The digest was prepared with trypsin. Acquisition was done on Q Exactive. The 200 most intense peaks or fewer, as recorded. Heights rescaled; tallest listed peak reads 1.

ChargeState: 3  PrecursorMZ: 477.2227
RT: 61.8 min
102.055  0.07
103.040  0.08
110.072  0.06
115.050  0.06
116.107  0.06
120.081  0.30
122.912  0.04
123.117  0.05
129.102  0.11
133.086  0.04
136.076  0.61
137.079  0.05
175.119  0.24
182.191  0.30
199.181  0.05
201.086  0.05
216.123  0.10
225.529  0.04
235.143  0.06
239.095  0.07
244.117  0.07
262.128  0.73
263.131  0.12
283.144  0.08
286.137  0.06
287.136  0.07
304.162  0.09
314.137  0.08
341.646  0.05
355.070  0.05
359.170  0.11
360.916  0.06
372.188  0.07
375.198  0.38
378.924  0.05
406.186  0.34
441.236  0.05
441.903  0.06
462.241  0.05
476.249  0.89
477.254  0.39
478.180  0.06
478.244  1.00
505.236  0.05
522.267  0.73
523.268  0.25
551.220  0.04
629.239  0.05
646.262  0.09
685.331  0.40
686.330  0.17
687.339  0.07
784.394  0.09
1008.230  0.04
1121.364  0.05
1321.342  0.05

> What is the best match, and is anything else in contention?
* C(cam)NK(gg)EVYFAER - 99%

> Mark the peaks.
immonium E at 102.06, immonium F at 120.08, immonium Y at 136.08, immonium Y 13C at 137.08, y1 at 175.12, int AE at 201.09, y2-NH3 at 287.14, y2 at 304.16, int K(gg)E at 372.19, y3 at 375.20, y4-NH3 at 505.24, y4 at 522.27, y4 13C at 523.27, b4-NH3 at 629.24, b4 at 646.26, y5 at 685.33, y5 13C at 686.33, y5 13C2 at 687.34, y6 at 784.39

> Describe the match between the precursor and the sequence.
The calculated value is m/z 477.2225, and the resulting error is +0.5 ppm.

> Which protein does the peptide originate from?
Cysteine-rich protein 1 (CRIP1, P50238), residues 7 to 16.

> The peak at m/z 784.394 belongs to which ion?
m/z 784.394 represents y6, namely the last 6 residues (VYFAER), charge 1+.

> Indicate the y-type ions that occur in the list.
y1, y2, y3, y4, y5 and y6.